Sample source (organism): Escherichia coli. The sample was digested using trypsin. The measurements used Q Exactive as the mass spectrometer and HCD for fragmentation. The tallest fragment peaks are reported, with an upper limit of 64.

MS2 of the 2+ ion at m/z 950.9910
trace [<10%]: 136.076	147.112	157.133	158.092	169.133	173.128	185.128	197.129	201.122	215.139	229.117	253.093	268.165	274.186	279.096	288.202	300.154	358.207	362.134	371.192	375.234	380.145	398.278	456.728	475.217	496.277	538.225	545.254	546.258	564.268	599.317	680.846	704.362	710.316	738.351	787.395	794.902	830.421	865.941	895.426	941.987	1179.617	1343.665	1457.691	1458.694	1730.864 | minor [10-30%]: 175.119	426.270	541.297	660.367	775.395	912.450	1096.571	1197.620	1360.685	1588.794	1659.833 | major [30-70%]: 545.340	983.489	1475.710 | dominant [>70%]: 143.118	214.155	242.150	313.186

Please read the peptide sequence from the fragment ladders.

Neutral precursor mass: 1899.967 Da, from m/z 950.9910 at charge 2+.

Series: y; read from: C-terminus; start: water plus a proton (19.018):
y1 175.119: +156.101 = R
y2 288.202: +113.083 = L/I
y3 375.234: +87.032 = S
y5 545.340: +170.106 = possibly A + V, or G + L/I
y6 660.367: +115.027 = D
y7 775.395: +115.028 = D
y8 912.450: +137.055 = H
y9 983.489: +71.039 = A
y10 1096.571: +113.082 = L/I
y11 1197.620: +101.049 = T
y12 1360.685: +163.065 = Y
y13 1475.710: +115.025 = D
y14 1588.794: +113.084 = L/I
y15 1659.833: +71.039 = A
y16 1730.864: +71.031 = A
Last y ion to whole peptide (MH+): 170.11 = L/I with the terminal +57.02

b series | from N-terminus | start H+ (1.007):
b2 242.150: +241.143 = possibly L/I + Q
b3 313.186: +71.036 = A
b4 426.270: +113.084 = L/I
b5 541.297: +115.027 = D
b6 704.362: +163.065 = Y

The steps fix (+57.02)-LAALDYTLAHDD{170.106}SLR, where a mass stands for residues that they leave open. L stands for leucine or isoleucine, which have the same mass.

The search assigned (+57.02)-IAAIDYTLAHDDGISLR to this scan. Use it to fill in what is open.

170.106 = GI (calculated 170.106)
Calculated mass 1899.969 Da; observed 1899.967 Da.

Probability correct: 90%
Explained peaks: 175.119 [y1], 288.202 [y2], 375.234 [y3], 545.340 [y5], 660.367 [y6], 775.395 [y7], 912.450 [y8], 456.728 [y8^2+], 983.489 [y9], 1096.571 [y10], 1197.620 [y11], 599.317 [y11^2+], 1360.685 [y12], 680.846 [y12^2+], 1475.710 [y13], 1588.794 [y14], 794.902 [y14^2+], 1659.833 [y15], 830.421 [y15^2+], 1730.864 [y16], 865.941 [y16^2+], 242.150 [b2], 313.186 [b3], 426.270 [b4], 541.297 [b5], 704.362 [b6], 158.092 [y1-NH3], 358.207 [y3-NH3], 895.426 [y8-NH3], 1179.617 [y11-H2O], 1343.665 [y12-NH3], 1457.691 [y13-H2O], 1458.694 [y13-NH3], 787.395 [b7-H2O], 143.118 [a1], 214.155 [a2], 398.278 [a4], 941.987 [p-H2O^2+], 157.133 [int AI-CO], 173.128 [int IS-CO], 185.128 [int AI], 197.129 [int TL-H2O], 201.122 [int IS], 215.139 [int TL], 229.117 [int ID], 253.093 [int HD], 279.096 [int DY], 300.154 [int AID], 362.134 [int DYT-H2O], 371.192 [int AAID], 380.145 [int DYT], 136.076 [immonium Y]